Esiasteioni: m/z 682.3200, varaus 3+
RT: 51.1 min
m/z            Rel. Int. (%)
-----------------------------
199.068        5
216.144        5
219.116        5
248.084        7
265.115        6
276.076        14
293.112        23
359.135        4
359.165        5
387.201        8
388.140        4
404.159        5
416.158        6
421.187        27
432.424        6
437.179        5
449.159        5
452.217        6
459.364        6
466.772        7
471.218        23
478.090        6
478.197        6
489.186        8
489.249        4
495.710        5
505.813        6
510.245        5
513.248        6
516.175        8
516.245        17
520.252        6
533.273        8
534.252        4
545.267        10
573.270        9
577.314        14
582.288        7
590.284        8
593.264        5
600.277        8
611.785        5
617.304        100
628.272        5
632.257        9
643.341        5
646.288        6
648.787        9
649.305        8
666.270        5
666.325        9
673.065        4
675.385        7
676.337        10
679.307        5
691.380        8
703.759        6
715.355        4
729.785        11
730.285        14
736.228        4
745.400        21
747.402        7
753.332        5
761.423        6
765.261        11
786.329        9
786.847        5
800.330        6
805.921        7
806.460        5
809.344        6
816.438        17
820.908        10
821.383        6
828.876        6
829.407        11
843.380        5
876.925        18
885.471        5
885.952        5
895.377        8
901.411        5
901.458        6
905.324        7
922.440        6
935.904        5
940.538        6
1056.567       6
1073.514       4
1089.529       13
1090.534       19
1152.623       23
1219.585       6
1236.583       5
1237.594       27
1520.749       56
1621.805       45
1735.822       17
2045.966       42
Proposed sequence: YEMTGNLFGDTAKPVC(cam)NK, very high
Mods: carbamidomethylation on C16
Chemical formula: C88H137N23O29S2
Error: -0.6 ppm
Bonds covered: 10 of 17
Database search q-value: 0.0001
Protein match: Complement receptor type 1 isoform X3 (LOC113070510, A0A6P6MU27)
Neutral mass: 2043.938 Da
Stretches of unproven order: Y1-E2, G5-L7, G9-T11, C16-K18
Interpreted peaks:
421.187	y3
520.252	y4
617.304	y5
745.400	y6
816.438	y7
1089.529	y10
545.267	y10++
1236.583	y11
1520.749	y14
1621.805	y15
876.925	y16++
293.112	b2
809.344	b7
404.159	y3-NH3
600.277	y5-NH3
1219.585	y11-NH3
1735.822	y16-NH3
265.115	a2

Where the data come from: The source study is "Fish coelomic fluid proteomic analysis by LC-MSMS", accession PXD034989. Digestion: trypsin. The mass spectrometer was timsTOF Pro.